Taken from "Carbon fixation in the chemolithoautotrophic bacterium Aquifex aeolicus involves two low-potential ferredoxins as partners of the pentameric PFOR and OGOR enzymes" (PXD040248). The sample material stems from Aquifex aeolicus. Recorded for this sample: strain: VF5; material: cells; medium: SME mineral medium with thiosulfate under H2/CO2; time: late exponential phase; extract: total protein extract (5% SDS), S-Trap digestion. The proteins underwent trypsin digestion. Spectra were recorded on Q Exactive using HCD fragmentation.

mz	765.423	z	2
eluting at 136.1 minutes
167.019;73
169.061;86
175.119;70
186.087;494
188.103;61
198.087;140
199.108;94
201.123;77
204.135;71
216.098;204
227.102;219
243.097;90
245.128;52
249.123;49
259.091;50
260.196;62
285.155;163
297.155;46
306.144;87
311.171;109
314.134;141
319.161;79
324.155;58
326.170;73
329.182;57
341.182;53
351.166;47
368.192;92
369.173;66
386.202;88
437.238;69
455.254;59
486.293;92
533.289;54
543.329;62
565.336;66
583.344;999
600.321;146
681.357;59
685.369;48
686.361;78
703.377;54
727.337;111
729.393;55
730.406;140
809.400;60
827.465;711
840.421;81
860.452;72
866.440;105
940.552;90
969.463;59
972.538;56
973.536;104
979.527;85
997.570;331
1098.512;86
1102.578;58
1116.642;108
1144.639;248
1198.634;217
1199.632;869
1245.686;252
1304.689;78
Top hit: ANVTFGLPFPPEIK
How sure: near certain, 99%
Chemical formula: C74H112N16O19 | Share of listed intensity explained: 55% | Backbone bonds with an ion: 10 of 13 | From protein: Universal stress protein Aq_178 (aq_178, O66565) | Species: Aquifex aeolicus | Measured neutral mass: 1528.831 Da
Marked peaks: 169.061 (b2-NH3), 186.087 (b2), 199.108 (int(PE-CO)), 201.123 (int(VT)), 227.102 (int(PE)), 245.128 (int(PF)), 249.123 (int(TF)), 260.196 (y2), 285.155 (b3), 306.144 (int(TFG)), 324.155 (int(PPE)), 368.192 (b4-H2O), 369.173 (b4-NH3), 386.202 (b4), 437.238 (int(PPEI)), 486.293 (y4), 565.336 (y5-H2O), 583.344 (y5), 681.357 (int(PFPPEI)), 685.369 (b7-H2O), 703.377 (b7), 730.406 (y6), 827.465 (y7), 940.552 (y8), 997.570 (y9), 1144.639 (y10), 1245.686 (y11)